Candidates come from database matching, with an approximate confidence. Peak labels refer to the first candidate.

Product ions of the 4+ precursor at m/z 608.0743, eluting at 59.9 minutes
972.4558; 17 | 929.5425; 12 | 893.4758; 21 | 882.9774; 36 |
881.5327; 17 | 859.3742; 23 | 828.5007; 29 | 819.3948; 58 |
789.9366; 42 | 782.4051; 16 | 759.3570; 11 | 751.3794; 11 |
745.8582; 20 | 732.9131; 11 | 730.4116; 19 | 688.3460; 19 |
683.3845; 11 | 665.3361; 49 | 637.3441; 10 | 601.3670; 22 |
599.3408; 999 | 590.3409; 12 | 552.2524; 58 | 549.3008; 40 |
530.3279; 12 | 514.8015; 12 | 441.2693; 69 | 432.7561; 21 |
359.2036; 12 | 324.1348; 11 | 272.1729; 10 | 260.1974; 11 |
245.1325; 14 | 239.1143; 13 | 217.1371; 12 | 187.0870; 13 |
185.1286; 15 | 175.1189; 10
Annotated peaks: 552.2524 -> b(6), 665.3361 -> b(7), 789.9366 -> y(13)++, 882.9774 -> y(14)++, 828.5007 -> y(7), 239.1143 -> b(2), 929.5425 -> y(8), 683.3845 -> y(11)++, 260.1974 -> y(2), 732.9131 -> y(12)++, 637.3441 -> a(7)
Best match: THGAQGLWNVEH(+57.02)LTPVQMLLK, 25%; THGAQGLWNVE(+57.02)HLTPVQMLLK, 10%
Measured neutral mass: 2428.268 Da

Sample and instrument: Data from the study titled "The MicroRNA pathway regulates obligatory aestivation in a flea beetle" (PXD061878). The sample originates from Psylliodes chrysocephalus. Enzyme used for proteolysis: trypsin. Acquired on Q Exactive with HCD.